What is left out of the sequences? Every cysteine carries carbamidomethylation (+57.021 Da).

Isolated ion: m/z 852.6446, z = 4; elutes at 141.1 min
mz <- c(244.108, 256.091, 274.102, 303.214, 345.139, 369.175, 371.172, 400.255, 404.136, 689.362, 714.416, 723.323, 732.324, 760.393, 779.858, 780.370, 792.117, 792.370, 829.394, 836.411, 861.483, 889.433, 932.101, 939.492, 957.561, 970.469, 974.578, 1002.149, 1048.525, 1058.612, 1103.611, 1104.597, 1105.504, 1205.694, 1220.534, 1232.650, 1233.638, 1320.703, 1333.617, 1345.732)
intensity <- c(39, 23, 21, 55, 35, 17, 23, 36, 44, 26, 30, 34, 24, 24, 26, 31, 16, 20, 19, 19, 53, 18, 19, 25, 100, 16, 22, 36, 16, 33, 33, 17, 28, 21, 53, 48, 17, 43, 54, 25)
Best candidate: GWCPLGPQCPQSHDIDLIIDTDEAAAEDKR (0.90)
Elemental formula: C144H223N41O51S2
Calculated monoisotopic mass: 3406.5558 Da
Mass error: -1.9 ppm
Share of listed intensity explained: 37%
Bonds covered: 10 of 29
Organism: Homo sapiens
Order not fixed by the main ion series: G1-W2, P4-L5, G6-I18, T21-D22, A25-D28, K29-R30
Fragment assignments: [(244.108, "b2"), (303.214, "y2"), (369.175, "y10+++"), (371.172, "internal-CPL"), (404.136, "b3"), (689.362, "y6"), (760.393, "y7"), (829.394, "y15-NH3++"), (889.433, "y8"), (932.101, "y25+++"), (1002.149, "y27+++"), (1105.504, "y10"), (1220.534, "y11"), (1333.617, "y12")]

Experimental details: The sample derives from Homo sapiens. Sample conditions: strain: K562; treatment: none (nuclear proteome); extract: nuclear extract, FASP digest; method: label-free, SAX fractionation; fraction: SAX pH 3. Fragmentation was carried out by HCD.